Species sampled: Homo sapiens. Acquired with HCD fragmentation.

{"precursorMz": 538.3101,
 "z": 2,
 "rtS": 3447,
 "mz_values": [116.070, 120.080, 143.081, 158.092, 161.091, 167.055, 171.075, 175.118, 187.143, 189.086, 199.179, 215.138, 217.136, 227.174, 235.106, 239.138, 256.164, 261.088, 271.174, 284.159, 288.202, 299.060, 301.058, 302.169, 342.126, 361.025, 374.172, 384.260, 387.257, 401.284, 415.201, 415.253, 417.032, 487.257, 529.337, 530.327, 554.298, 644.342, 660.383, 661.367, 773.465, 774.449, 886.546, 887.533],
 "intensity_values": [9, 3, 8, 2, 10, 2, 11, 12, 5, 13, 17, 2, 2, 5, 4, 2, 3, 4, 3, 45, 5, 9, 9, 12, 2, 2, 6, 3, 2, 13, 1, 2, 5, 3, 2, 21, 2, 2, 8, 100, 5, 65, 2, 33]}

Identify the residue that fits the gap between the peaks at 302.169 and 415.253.
Subtraction gives 113.084, which matches the residue mass of leucine or isoleucine (L/I) (113.084).

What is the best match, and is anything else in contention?
1. STLIMQ[Deamidated]LLR, probability 99%

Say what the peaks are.
158.09: y_1-NH3, 161.09: a_2, 171.08: b_2-H2O, 175.12: y_1, 187.14: internal TL-CO, 189.09: b_2, 199.18: internal LI-CO, 215.14: internal TL, 227.17: internal LI, 261.09: internal MQ[Deamidated], 271.17: y_2-NH3, 284.16: b_3-H2O, 288.20: y_2, 302.17: b_3, 374.17: internal IMQ[Deamidated], 384.26: y_3-NH3, 387.26: a_4, 401.28: y_3, 415.25: b_4, 487.26: internal LIMQ[Deamidated], 530.33: y_4, 644.34: y_5-NH3, 661.37: y_5, 774.45: y_6, 887.53: y_7

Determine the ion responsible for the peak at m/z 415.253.
mz=415.253; ion=b_4; description=the first 4 residues (STLI), charge 1+

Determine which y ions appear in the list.
y1, y2, y3, y4, y5, y6 and y7.

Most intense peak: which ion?
The peak at m/z 661.367 is the ion y_5, which here means the last 5 residues (MQLLR), charge 1+.

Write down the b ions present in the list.
b2, b3 and b4.